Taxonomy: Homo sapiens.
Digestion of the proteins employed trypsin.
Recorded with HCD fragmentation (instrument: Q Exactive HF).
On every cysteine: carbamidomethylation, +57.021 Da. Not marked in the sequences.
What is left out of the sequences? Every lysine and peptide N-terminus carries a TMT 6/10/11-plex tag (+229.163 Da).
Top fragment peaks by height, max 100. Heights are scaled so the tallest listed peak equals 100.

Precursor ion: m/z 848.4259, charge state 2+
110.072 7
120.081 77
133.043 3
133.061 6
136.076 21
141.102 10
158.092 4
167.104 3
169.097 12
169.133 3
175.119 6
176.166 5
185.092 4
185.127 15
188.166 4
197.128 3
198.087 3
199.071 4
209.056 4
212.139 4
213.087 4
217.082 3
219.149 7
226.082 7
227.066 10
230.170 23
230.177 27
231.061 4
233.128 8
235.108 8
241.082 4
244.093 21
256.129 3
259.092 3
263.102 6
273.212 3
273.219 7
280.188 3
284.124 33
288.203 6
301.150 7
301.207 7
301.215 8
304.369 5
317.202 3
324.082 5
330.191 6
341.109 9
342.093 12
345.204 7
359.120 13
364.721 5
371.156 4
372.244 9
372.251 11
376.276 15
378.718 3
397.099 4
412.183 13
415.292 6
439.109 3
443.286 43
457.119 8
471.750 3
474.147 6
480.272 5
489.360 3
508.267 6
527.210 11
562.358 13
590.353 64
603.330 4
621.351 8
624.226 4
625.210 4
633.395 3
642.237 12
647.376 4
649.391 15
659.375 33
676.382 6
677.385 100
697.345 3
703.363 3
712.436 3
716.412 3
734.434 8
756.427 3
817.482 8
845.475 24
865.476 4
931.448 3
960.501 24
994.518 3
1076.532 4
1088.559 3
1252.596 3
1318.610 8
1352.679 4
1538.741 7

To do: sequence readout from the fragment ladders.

For precursor m/z 848.4259 and charge 2+: neutral mass 1694.837 Da.

b ladder from the N-terminus, baseline proton = 1.007:
b1 301.207: +300.200 = A with the terminal +229.16
b2 372.244: +71.037 = A
b3 443.286: +71.042 = A
b4 590.353: +147.067 = F
b5 677.385: +87.032 = S
b7 845.475: +168.090 = tentatively A + P, order unknown
b8 960.501: +115.026 = D
b9 1088.559: +128.058 = Q
b11 1318.610: +230.051 = tentatively D + D
Subtract the last b ion from the whole peptide (MH+, less water): 359.22 = an unassigned stretch

From these steps alone: AAAFS{168.090}DQ{230.051}{359.22}.

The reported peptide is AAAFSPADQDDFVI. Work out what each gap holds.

- PA: calculated 168.090, observed 168.090
- DD: calculated 230.054, observed 230.051
- FVI: calculated 359.221, observed 359.22
The peptide's calculated mass is 1694.835 Da.

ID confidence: firm, 99%
What each peak is:
677.385  b5
120.081  Imm-F
590.353  b4
443.286  b3
659.375  b5-H2O
284.124  PAD internal
960.501  b8
845.475  b7
230.170  cleaved tag
649.391  a5
359.120  DQD internal
562.358  a4
412.183  PADQ internal
642.237  PADQDD internal
527.210  PADQD internal
372.244  b2
817.482  a7
1318.610  b11
301.207  b1
415.292  a3
474.147  DQDD internal
371.156  SPAD internal
756.427  b6-H2O
1088.559  b9
256.129  SPA internal
273.212  a1